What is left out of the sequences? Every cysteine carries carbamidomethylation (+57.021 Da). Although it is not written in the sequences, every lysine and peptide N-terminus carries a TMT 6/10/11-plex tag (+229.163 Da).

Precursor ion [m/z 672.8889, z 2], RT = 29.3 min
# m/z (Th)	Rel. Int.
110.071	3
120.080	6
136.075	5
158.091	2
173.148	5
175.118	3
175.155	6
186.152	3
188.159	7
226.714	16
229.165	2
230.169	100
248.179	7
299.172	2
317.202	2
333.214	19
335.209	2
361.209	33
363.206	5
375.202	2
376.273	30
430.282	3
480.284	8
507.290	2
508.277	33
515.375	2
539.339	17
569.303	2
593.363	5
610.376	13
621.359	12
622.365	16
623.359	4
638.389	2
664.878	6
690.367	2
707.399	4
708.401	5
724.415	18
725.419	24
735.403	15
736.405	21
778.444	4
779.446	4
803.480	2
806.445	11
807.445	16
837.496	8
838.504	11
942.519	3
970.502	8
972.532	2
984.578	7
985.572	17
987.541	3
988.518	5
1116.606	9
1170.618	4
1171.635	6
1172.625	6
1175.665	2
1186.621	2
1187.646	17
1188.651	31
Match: MFINAYK
Probability correct: 65%
Also possible: MFLNAYK (35%)
Mass alone cannot separate the I and L versions.
Observed mass: 1343.763 Da
Marked peaks, assuming the first:
376.273 → y1
539.339 → y2
610.376 → y3
724.415 → y4
837.496 → y5
984.578 → y6
361.209 → b1
508.277 → b2
621.359 → b3
735.403 → b4
806.445 → b5
707.399 → y4-NH3
333.214 → a1
480.284 → a2
593.363 → a3
778.444 → a5
299.172 → int. INA
375.202 → int. FIN
120.080 → imm(F)
136.075 → imm(Y)
230.169 → tag ion

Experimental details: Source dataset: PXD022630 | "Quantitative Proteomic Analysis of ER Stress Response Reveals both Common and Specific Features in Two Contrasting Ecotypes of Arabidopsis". Taxonomy: Arabidopsis thaliana. Experimental condition: material: whole seedlings. Peptides were produced with trypsin as the protease. Instrument: Q Exactive (fragmentation by HCD).